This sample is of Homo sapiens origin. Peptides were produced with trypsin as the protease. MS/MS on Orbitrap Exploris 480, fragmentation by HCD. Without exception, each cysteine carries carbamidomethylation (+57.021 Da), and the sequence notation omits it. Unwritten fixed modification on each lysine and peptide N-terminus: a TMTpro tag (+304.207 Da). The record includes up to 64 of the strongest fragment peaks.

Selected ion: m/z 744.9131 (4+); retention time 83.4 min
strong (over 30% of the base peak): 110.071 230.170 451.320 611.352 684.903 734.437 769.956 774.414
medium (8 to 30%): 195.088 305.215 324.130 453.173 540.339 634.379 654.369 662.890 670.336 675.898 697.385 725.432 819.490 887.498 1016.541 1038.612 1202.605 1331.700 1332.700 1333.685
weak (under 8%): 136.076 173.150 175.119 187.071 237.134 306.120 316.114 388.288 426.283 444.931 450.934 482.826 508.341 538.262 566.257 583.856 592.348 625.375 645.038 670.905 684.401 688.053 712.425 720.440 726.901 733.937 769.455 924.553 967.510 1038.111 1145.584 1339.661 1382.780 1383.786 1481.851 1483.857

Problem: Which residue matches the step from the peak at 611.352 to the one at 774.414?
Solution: Taking the difference yields 163.062, in agreement with tyrosine (Y), residue mass 163.063.

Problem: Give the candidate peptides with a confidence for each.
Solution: KNLDSTTVAVHGEEIYCK
How sure: high, 99%

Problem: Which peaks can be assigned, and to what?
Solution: Imm-H = 110.07, b9(2+) = 769.96, y2 = 611.35, b7(2+) = 684.90, y3 = 774.41, b8(2+) = 734.44, y1 = 451.32, b7-H2O(2+) = 675.90, b4(2+) = 540.34, b10(2+) = 819.49, y7 = 1202.61, b14(3+) = 697.39, b8-H2O(2+) = 725.43, cleaved tag = 305.22, b6(2+) = 634.38, int HGEE = 453.17, int HG = 195.09, b13(3+) = 654.37, y4 = 887.50, int HGE = 324.13, y8(2+) = 670.34, y5 = 1016.54, b5(2+) = 583.86, y8 = 1339.66, b6-H2O(2+) = 625.38, Imm-Y = 136.08, b2(2+) = 426.28, int GEE = 316.11, b11(3+) = 592.35, y6 = 1145.58, int HGE-H2O = 306.12, b3(2+) = 482.83, int GE = 187.07, int VH = 237.13